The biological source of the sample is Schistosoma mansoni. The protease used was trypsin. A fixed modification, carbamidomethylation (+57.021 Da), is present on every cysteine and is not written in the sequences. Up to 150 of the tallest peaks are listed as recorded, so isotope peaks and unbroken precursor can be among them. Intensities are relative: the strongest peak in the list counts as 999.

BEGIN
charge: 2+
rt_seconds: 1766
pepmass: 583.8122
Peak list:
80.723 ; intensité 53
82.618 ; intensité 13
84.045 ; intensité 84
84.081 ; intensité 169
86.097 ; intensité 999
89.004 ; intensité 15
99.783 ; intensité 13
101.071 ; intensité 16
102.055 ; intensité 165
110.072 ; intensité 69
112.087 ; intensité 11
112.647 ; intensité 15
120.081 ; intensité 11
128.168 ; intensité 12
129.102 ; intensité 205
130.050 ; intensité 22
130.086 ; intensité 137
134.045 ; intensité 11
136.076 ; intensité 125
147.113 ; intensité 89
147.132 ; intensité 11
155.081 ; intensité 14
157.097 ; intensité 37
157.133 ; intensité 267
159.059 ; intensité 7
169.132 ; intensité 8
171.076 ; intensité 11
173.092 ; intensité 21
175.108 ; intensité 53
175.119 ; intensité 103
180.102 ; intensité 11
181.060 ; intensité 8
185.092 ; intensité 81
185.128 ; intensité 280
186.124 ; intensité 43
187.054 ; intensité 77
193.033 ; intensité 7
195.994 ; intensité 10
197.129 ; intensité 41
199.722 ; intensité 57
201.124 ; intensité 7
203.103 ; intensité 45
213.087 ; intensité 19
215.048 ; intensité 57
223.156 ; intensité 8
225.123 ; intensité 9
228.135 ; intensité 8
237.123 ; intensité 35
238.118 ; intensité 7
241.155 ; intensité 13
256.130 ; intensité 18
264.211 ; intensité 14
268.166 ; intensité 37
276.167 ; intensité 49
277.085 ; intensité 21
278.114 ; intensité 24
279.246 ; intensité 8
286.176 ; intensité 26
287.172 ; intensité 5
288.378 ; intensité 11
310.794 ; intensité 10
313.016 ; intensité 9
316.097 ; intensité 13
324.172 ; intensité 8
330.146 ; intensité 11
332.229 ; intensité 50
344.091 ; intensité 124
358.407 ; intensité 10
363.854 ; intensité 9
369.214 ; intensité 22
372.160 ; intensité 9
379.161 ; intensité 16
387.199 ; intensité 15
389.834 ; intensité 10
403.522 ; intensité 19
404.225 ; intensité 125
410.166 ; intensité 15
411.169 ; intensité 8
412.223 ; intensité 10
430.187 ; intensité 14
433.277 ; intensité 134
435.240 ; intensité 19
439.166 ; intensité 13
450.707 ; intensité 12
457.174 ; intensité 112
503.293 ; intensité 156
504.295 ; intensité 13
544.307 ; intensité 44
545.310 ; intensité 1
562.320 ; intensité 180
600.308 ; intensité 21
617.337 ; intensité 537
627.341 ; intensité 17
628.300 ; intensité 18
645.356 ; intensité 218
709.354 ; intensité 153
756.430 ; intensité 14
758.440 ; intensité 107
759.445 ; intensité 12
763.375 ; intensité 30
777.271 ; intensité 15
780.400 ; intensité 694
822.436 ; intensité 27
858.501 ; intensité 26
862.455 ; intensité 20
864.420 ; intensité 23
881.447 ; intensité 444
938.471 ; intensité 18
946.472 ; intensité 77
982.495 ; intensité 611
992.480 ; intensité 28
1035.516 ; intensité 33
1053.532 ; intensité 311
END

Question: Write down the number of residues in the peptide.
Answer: A total of 10 residues.

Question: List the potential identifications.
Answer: IATTYNVQTR - near certain

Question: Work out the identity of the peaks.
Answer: immonium Q-NH3 = 84.05, immonium L/I = 86.10, immonium Q = 101.07, immonium R-NH3 = 112.09, immonium Y = 136.08, internal AT-H2O = 155.08, a2 = 157.13, internal AT = 173.09, internal TT-CO = 175.11, y1 = 175.12, internal TT-H2O = 185.09, b2 = 185.13, internal TT = 203.10, internal VQ = 228.14, b3-H2O = 268.17, y2 = 276.17, internal YN = 278.11, b3 = 286.18, b4-H2O = 369.21, internal TYN = 379.16, y3-NH3 = 387.20, y3 = 404.23, y4 = 503.29, y4 iso1 = 504.30, y5-NH3 = 600.31, y5 = 617.34, y6-NH3 = 763.38, y6 = 780.40, y7-NH3 = 864.42, y7 = 881.45, y8 = 982.50, y9-H2O = 1035.52, y9 = 1053.53

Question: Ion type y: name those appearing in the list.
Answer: y1, y2, y3, y4, y5, y6, y7, y8 and y9.